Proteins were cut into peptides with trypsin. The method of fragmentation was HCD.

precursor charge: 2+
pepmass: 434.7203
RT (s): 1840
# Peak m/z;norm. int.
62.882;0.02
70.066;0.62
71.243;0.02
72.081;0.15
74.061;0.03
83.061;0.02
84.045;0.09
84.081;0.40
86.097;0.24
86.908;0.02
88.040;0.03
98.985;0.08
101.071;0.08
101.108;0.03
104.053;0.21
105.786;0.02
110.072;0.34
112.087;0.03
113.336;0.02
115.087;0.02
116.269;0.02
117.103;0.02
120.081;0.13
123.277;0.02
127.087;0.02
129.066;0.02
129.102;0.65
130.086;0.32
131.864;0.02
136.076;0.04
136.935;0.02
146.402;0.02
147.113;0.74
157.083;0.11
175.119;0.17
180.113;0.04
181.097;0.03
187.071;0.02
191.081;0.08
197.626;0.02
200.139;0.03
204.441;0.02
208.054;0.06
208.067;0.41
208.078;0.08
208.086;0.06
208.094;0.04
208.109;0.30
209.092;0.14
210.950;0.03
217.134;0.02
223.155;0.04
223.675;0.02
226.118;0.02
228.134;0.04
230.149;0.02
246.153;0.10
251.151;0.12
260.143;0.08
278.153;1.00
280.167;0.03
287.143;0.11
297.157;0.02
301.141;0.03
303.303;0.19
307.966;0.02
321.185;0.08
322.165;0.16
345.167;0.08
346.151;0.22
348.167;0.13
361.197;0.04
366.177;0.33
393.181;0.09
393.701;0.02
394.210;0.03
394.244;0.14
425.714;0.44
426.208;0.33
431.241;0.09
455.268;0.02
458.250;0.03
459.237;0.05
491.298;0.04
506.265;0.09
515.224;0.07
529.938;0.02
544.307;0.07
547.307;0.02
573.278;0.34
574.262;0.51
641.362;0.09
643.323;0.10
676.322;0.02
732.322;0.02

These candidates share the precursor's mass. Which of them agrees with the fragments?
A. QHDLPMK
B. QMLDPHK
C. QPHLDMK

C. Per candidate, the matched b and y ions number 2 for A, 1 for B and 7 for C.

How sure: 0.95
Fragment matches: 147.11 -> y1+; 278.15 -> y2+; 393.18 -> y3+; 506.27 -> y4+; 643.32 -> y5+; 322.17 -> y5++; 226.12 -> b2+; 129.10 -> y1-H2O+; 130.09 -> y1-NH3+; 260.14 -> y2-H2O+; 208.11 -> b2-H2O+; 209.09 -> b2-NH3+; 345.17 -> b3-H2O+; 346.15 -> b3-NH3+; 458.25 -> b4-H2O+; 459.24 -> b4-NH3+; 573.28 -> b5-H2O+; 574.26 -> b5-NH3+; 287.14 -> b5-H2O++; 101.07 -> a1+; 425.71 -> parent-H2O++; 426.21 -> parent-NH3++; 223.16 -> internal-HL-CO; 251.15 -> internal-HL; 366.18 -> internal-HLD; 70.07 -> immonium P; 84.05 -> immonium Q-NH3; 84.08 -> immonium K-NH3; 86.10 -> immonium L/I; 88.04 -> immonium D; 101.11 -> immonium K; 104.05 -> immonium M; 110.07 -> immonium H